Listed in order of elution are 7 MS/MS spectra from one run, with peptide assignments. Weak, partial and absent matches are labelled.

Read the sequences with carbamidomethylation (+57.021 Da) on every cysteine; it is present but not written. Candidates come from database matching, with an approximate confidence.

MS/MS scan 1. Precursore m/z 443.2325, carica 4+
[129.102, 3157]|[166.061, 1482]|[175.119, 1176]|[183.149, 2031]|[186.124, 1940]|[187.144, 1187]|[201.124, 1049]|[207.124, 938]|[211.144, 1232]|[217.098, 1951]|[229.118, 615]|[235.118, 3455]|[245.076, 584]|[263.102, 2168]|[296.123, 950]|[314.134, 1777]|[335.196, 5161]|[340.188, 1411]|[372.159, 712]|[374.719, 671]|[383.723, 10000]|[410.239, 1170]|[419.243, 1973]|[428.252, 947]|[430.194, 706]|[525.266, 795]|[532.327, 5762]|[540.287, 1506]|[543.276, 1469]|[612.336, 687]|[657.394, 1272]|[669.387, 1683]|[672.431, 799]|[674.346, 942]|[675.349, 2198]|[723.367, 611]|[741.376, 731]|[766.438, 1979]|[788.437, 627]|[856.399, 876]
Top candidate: FDEGKLPTDPHLMLR with an M+1 precursor [99%]
Mods: none | Species: Escherichia coli | Precursor neutral mass: 1768.901 Da (M+1 peak)
Peaks accounted for:
[129.102, 3157] [none]|[166.061, 1482] [none]|[175.119, 1176] [y1]|[183.149, 2031] [internal-LP-CO]|[186.124, 1940] [internal-GK]|[187.144, 1187] [none]|[201.124, 1049] [none]|[207.124, 938] [internal-PH-CO]|[211.144, 1232] [internal-LP]|[217.098, 1951] [none]|[229.118, 615] [none]|[235.118, 3455] [internal-PH]|[245.076, 584] [internal-DE]|[263.102, 2168] [b2]|[296.123, 950] [internal-PTD-H2O]|[314.134, 1777] [internal-PTD]|[335.196, 5161] [y5++]|[340.188, 1411] [none]|[372.159, 712] [none]|[374.719, 671] [none]|[383.723, 10000] [y6++]|[410.239, 1170] [none]|[419.243, 1973] [y3]|[428.252, 947] [internal-EGKL]|[430.194, 706] [internal-DEGK]|[525.266, 795] [none]|[532.327, 5762] [y4]|[540.287, 1506] [y9++]|[543.276, 1469] [none]|[612.336, 687] [none]|[657.394, 1272] [none]|[669.387, 1683] [y5]|[672.431, 799] [none]|[674.346, 942] [none]|[675.349, 2198] [none]|[723.367, 611] [none]|[741.376, 731] [none]|[766.438, 1979] [y6]|[788.437, 627] [none]|[856.399, 876] [none]

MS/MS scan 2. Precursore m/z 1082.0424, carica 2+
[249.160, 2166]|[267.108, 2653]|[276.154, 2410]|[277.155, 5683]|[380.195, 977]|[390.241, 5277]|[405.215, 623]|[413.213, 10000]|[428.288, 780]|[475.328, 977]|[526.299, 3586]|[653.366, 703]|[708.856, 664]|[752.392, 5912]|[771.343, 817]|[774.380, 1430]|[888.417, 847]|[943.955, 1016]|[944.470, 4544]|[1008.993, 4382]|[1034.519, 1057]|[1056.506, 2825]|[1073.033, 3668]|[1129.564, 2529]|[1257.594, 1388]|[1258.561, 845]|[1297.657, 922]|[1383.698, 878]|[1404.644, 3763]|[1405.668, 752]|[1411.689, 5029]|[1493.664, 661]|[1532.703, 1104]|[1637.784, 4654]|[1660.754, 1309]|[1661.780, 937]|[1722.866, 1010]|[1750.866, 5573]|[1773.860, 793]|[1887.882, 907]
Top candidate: unknown
Precursor neutral mass: 2162.070 Da

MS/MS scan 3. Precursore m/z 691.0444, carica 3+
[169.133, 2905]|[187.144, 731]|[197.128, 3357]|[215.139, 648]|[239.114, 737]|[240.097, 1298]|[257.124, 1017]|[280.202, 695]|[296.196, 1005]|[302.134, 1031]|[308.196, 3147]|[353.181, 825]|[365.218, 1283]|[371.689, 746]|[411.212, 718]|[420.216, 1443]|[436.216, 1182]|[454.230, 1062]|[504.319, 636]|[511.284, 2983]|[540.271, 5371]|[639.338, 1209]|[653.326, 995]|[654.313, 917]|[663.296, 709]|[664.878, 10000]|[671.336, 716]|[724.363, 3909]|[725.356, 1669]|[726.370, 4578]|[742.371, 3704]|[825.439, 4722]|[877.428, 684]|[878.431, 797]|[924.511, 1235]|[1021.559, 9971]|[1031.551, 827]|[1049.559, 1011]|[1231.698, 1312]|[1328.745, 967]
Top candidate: QQLTEAAPPLPVVSVPHMR with an M+1 precursor [99%]
Mods: none | Species: Escherichia coli | Precursor neutral mass: 2070.111 Da (M+1 peak)
Peaks accounted for:
[169.133, 2905] [internal-PV-CO]|[187.144, 731] [internal-LT-CO]|[197.128, 3357] [internal-PV]|[215.139, 648] [internal-LT]|[239.114, 737] [b2-H2O]|[240.097, 1298] [b2-NH3]|[257.124, 1017] [b2]|[280.202, 695] [none]|[296.196, 1005] [internal-PVV]|[302.134, 1031] [internal-TEA]|[308.196, 3147] [internal-PPL]|[353.181, 825] [b3-NH3]|[365.218, 1283] [none]|[371.689, 746] [none]|[411.212, 718] [none]|[420.216, 1443] [none]|[436.216, 1182] [none]|[454.230, 1062] [b4-NH3]|[504.319, 636] [internal-PPLPV]|[511.284, 2983] [y9++]|[540.271, 5371] [y4]|[639.338, 1209] [y5]|[653.326, 995] [b6-H2O]|[654.313, 917] [b6-NH3]|[663.296, 709] [none]|[664.878, 10000] [y12++]|[671.336, 716] [b6]|[724.363, 3909] [b7-H2O]|[725.356, 1669] [none]|[726.370, 4578] [y6]|[742.371, 3704] [b7]|[825.439, 4722] [y7]|[877.428, 684] [none]|[878.431, 797] [none]|[924.511, 1235] [y8]|[1021.559, 9971] [y9]|[1031.551, 827] [b10-H2O]|[1049.559, 1011] [b10]|[1231.698, 1312] [y11]|[1328.745, 967] [y12]

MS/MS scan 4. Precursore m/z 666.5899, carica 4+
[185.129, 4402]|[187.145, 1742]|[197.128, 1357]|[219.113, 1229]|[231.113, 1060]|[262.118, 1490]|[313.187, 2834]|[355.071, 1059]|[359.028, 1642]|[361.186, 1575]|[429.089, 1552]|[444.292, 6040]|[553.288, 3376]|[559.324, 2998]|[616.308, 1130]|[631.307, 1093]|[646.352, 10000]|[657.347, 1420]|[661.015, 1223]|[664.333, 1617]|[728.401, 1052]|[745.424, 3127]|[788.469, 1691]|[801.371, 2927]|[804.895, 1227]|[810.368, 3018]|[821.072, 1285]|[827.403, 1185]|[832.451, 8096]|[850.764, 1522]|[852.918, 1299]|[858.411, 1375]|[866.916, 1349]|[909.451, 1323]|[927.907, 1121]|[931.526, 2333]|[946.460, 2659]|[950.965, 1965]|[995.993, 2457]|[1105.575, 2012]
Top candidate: IAQFNVVSEAHNEGTIVSVSDGVIR with a sodium ion in place of a proton (+21.982 Da); the site is not settled [90%]
Species: Escherichia coli | Precursor neutral mass: 2662.330 Da
Peaks accounted for:
[185.129, 4402] [b2]|[187.145, 1742] [none]|[197.128, 1357] [none]|[219.113, 1229] [none]|[231.113, 1060] [none]|[262.118, 1490] [internal-FN]|[313.187, 2834] [b3]|[355.071, 1059] [none]|[359.028, 1642] [none]|[361.186, 1575] [internal-FNV]|[429.089, 1552] [none]|[444.292, 6040] [y4]|[553.288, 3376] [none]|[559.324, 2998] [y5]|[616.308, 1130] [none]|[631.307, 1093] [y18+++]|[646.352, 10000] [y6]|[657.347, 1420] [none]|[661.015, 1223] [none]|[664.333, 1617] [y19+++]|[728.401, 1052] [y7-NH3]|[745.424, 3127] [y7]|[788.469, 1691] [none]|[801.371, 2927] [b15-H2O++]|[804.895, 1227] [none]|[810.368, 3018] [b15++]|[821.072, 1285] [none]|[827.403, 1185] [none]|[832.451, 8096] [y8]|[850.764, 1522] [y24+++]|[852.918, 1299] [none]|[858.411, 1375] [b16-NH3++]|[866.916, 1349] [b16++]|[909.451, 1323] [none]|[927.907, 1121] [none]|[931.526, 2333] [y9]|[946.460, 2659] [y18++]|[950.965, 1965] [b18-H2O++]|[995.993, 2457] [y19++]|[1105.575, 2012] [none]

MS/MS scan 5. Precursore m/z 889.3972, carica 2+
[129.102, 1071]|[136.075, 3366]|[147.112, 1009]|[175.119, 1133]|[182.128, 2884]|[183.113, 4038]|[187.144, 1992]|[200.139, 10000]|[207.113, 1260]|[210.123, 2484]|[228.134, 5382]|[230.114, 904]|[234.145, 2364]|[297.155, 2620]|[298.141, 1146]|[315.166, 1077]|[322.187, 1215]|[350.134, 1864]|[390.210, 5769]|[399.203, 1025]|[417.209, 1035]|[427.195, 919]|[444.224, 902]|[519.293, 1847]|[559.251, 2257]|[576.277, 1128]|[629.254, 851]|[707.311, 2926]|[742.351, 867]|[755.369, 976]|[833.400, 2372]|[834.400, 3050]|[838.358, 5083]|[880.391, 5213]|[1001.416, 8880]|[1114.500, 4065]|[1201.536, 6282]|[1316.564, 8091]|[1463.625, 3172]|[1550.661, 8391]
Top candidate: QVSFN(+0.98)SIYMMADSGAR [99%]
Mods: deamidation on N5 | Error: -0.7 ppm | Species: Escherichia coli | Precursor neutral mass: 1776.780 Da
Peaks accounted for:
[129.102, 1071] [none]|[136.075, 3366] [immonium Y]|[147.112, 1009] [none]|[175.119, 1133] [y1]|[182.128, 2884] [none]|[183.113, 4038] [none]|[187.144, 1992] [none]|[200.139, 10000] [a2]|[207.113, 1260] [none]|[210.123, 2484] [b2-H2O]|[228.134, 5382] [b2]|[230.114, 904] [none]|[234.145, 2364] [none]|[297.155, 2620] [b3-H2O]|[298.141, 1146] [b3-NH3]|[315.166, 1077] [b3]|[322.187, 1215] [none]|[350.134, 1864] [internal-SFN(+0.98)]|[390.210, 5769] [y4]|[399.203, 1025] [none]|[417.209, 1035] [none]|[427.195, 919] [none]|[444.224, 902] [b4-H2O]|[519.293, 1847] [none]|[559.251, 2257] [b5-H2O]|[576.277, 1128] [y6]|[629.254, 851] [none]|[707.311, 2926] [y7]|[742.351, 867] [none]|[755.369, 976] [none]|[833.400, 2372] [none]|[834.400, 3050] [none]|[838.358, 5083] [y8]|[880.391, 5213] [prec-H2O++]|[1001.416, 8880] [y9]|[1114.500, 4065] [y10]|[1201.536, 6282] [y11]|[1316.564, 8091] [y12]|[1463.625, 3172] [y13]|[1550.661, 8391] [y14]

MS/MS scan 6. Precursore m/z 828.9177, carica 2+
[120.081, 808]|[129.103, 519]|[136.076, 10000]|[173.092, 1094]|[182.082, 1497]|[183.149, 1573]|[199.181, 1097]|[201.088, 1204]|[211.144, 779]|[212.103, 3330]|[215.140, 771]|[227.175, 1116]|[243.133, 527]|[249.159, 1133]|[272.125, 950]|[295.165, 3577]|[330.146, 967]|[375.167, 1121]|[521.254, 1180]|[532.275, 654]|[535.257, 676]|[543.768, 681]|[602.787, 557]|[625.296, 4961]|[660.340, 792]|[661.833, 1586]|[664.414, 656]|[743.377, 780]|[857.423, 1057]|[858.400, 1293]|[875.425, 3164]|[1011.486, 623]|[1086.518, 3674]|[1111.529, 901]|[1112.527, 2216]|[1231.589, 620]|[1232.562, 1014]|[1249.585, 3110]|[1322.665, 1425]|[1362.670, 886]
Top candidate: APSLYQTNPNYILY [98%]
Mods: none | Error: +0.8 ppm | Species: Escherichia coli | Precursor neutral mass: 1655.821 Da
Peaks accounted for:
[120.081, 808] [none]|[129.103, 519] [none]|[136.076, 10000] [immonium Y]|[173.092, 1094] [none]|[182.082, 1497] [y1]|[183.149, 1573] [none]|[199.181, 1097] [internal-IL-CO]|[201.088, 1204] [none]|[211.144, 779] [none]|[212.103, 3330] [internal-NP]|[215.140, 771] [none]|[227.175, 1116] [internal-IL]|[243.133, 527] [none]|[249.159, 1133] [none]|[272.125, 950] [none]|[295.165, 3577] [y2]|[330.146, 967] [none]|[375.167, 1121] [internal-PNY]|[521.254, 1180] [none]|[532.275, 654] [b5]|[535.257, 676] [none]|[543.768, 681] [none]|[602.787, 557] [none]|[625.296, 4961] [none]|[660.340, 792] [b6]|[661.833, 1586] [none]|[664.414, 656] [none]|[743.377, 780] [b7-H2O]|[857.423, 1057] [b8-H2O]|[858.400, 1293] [b8-NH3]|[875.425, 3164] [b8]|[1011.486, 623] [none]|[1086.518, 3674] [b10]|[1111.529, 901] [none]|[1112.527, 2216] [none]|[1231.589, 620] [none]|[1232.562, 1014] [b11-NH3]|[1249.585, 3110] [b11]|[1322.665, 1425] [none]|[1362.670, 886] [b12]

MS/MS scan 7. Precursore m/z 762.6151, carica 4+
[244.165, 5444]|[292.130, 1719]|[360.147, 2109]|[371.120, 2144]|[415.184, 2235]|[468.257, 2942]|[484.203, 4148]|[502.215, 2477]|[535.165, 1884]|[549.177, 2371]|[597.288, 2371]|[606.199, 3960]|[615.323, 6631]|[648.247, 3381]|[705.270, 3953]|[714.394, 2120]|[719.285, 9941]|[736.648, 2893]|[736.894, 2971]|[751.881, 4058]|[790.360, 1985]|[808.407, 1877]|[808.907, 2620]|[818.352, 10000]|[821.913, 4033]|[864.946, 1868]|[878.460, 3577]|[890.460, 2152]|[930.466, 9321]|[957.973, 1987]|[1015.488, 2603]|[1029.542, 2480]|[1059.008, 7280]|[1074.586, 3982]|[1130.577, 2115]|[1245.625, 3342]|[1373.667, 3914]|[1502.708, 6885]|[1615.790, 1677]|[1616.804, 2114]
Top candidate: ICDCVAVISN(+0.98)GELIEQDTVSEVFSHPK [90%]
Mods: deamidation on N10 | Error: +1.6 ppm | Species: Escherichia coli | Precursor neutral mass: 3046.431 Da
Peaks accounted for:
[244.165, 5444] [y2]|[292.130, 1719] [none]|[360.147, 2109] [none]|[371.120, 2144] [none]|[415.184, 2235] [internal-N(+0.98)GEL]|[468.257, 2942] [y4]|[484.203, 4148] [none]|[502.215, 2477] [none]|[535.165, 1884] [internal-CDCV]|[549.177, 2371] [b4]|[597.288, 2371] [none]|[606.199, 3960] [none]|[615.323, 6631] [y5]|[648.247, 3381] [b5]|[705.270, 3953] [none]|[714.394, 2120] [y6]|[719.285, 9941] [b6]|[736.648, 2893] [none]|[736.894, 2971] [none]|[751.881, 4058] [none]|[790.360, 1985] [a7]|[808.407, 1877] [y14++]|[808.907, 2620] [y14++ iso1]|[818.352, 10000] [b7]|[821.913, 4033] [none]|[864.946, 1868] [y15++]|[878.460, 3577] [none]|[890.460, 2152] [none]|[930.466, 9321] [y8]|[957.973, 1987] [y17++]|[1015.488, 2603] [y18++]|[1029.542, 2480] [y9]|[1059.008, 7280] [y19++]|[1074.586, 3982] [none]|[1130.577, 2115] [y10]|[1245.625, 3342] [y11]|[1373.667, 3914] [y12]|[1502.708, 6885] [y13]|[1615.790, 1677] [y14]|[1616.804, 2114] [y14 iso1]

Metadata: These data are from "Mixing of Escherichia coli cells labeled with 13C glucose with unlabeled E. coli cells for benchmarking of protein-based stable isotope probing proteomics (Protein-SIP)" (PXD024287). The sample material stems from Escherichia coli. The sample: strain: K-12; material: cell pellet; medium: M9 minimal medium with glucose. The sample was digested using trypsin. Fragment spectra were generated by HCD and measured on Q Exactive Plus.